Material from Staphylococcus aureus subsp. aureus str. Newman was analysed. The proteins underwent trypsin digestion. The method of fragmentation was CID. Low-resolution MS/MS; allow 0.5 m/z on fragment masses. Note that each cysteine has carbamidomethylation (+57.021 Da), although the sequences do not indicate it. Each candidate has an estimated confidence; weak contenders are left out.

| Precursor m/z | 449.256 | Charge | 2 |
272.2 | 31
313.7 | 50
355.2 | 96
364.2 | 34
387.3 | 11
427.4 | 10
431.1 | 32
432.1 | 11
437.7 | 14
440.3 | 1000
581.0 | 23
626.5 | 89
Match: LGTPAATTR(+10)
Posterior probability: 99%
Monoisotopic mass: 896.4955 Da | Share of listed intensity explained: 22% | Species: Staphylococcus aureus | Neutral mass: 896.497 Da | Order taken from the database: L1-G2, P4-A6, T7-R9
Interpreted peaks:
m/z 272.2: b(3)
m/z 313.7: y(6)++
m/z 355.2: y(7)-H2O++
m/z 364.2: y(7)++
m/z 387.3: y(3)
m/z 626.5: y(6)